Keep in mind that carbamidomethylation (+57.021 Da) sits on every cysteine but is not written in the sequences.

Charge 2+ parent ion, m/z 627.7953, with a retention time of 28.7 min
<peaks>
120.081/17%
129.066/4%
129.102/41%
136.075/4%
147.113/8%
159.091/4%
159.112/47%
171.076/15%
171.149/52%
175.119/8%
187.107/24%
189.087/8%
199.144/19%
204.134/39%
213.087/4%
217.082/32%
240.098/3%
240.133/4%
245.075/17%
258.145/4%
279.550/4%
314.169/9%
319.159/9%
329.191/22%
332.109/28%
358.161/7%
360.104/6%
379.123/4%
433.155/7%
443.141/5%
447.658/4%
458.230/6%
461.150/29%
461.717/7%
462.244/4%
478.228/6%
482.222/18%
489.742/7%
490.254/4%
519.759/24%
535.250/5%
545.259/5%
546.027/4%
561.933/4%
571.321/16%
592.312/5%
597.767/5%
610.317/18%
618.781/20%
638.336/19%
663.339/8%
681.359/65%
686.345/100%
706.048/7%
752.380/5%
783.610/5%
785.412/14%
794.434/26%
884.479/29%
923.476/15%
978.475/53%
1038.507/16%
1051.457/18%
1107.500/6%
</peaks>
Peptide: TDDEIAKYDGK
Match confidence: almost certain
Mods: none
Elemental formula: C53H83N13O22
Precursor error: -1.2 ppm
Bonds covered: 9 of 10
Source protein: Calnexin (CANX, P27824)
Taxon: Homo sapiens
Precursor neutral mass: 1253.576 Da
Explained peaks: y1 +K at 147.113 | y2 +G at 204.134 | y3 +D at 319.159 | y4 +Y at 482.222 | y5 +K at 610.317 | y6 +A at 681.359 | y7 +I at 794.434 | y8 +E at 923.476 | y8^2 at 462.244 | y9 +D at 1038.507 | y9^2 at 519.759 | b2 +TD at 217.082 | b3 +D at 332.109 | b4 +E at 461.150 | b9 at 1051.457 | y1-H2O at 129.102 | y2-NH3 at 187.107 | y5-H2O at 592.312 | y6-H2O at 663.339 | b4-H2O at 443.141 | a2 at 189.087 | a4 at 433.155 | prec-H2O^2 at 618.781 | int DE at 245.075 | int EIA at 314.169 | int DEI at 358.161 | int DDE at 360.104 | int AKYD at 478.228 | imm. Y at 136.075

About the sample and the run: Species of origin: Homo sapiens. Note that fragmentation was by HCD.